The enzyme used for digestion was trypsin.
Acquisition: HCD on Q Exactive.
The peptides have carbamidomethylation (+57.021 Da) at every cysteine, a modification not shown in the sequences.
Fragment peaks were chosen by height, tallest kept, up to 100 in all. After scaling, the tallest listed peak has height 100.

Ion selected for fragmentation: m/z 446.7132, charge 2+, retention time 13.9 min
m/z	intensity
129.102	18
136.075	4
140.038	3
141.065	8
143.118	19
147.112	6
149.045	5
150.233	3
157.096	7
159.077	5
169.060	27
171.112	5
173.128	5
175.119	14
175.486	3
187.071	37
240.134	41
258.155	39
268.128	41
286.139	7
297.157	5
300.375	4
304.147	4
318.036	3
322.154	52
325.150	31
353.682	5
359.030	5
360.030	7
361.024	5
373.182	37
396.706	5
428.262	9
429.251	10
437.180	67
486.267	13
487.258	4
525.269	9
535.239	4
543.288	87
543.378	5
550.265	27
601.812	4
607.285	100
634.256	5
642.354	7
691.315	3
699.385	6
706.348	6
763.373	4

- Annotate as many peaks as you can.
  607.285 -> y5, 543.288 -> y5-CH4SO, 437.180 -> y3, 322.154 -> y2, 268.128 -> b3-H2O, 258.155 -> y2-CH4SO, 187.071 -> b2, 373.182 -> y3-CH4SO, 325.150 -> b4-H2O, 169.060 -> b2-H2O, 550.265 -> y4, 143.118 -> int. GL-CO, 129.102 -> int. GV-CO, 175.119 -> y1, 486.267 -> y4-CH4SO, 286.139 -> b3, 157.096 -> int. GV, 642.354 -> y6-CH4SO, 706.348 -> y6, 353.682 -> y6++, 171.112 -> int. GL, 159.077 -> a2, 763.373 -> y7, 304.147 -> y5++

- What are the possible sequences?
  EGVGLN[Deamidated]M[Oxidation]R - firm

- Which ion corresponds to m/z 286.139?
  m/z 286.139 = b3; the first 3 residues (EGV), charge 1+.